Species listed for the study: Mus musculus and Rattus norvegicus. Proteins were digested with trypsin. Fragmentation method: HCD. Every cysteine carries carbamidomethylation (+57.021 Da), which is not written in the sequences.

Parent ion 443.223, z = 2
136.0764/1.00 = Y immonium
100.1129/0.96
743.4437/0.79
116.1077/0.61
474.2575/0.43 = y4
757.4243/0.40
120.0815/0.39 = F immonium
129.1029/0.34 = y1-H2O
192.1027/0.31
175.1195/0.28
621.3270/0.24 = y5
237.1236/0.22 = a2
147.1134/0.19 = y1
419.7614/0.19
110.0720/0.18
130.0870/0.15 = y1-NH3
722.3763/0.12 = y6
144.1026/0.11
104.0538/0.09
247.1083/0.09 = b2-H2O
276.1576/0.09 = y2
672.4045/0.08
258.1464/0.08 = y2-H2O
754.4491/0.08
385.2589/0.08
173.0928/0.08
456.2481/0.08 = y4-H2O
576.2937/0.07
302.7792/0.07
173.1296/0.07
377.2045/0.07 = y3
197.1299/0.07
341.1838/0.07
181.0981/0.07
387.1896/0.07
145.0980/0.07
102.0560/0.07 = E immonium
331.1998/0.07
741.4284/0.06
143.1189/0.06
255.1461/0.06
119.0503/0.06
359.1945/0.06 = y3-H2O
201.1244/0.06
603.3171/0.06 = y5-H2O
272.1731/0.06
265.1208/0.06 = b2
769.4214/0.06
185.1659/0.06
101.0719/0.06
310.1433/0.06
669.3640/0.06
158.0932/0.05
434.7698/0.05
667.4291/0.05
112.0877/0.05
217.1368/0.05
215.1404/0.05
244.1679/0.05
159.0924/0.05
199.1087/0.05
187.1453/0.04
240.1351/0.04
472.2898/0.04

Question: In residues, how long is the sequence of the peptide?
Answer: Number of residues: 7.

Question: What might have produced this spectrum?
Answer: YTFPTEK (almost certain)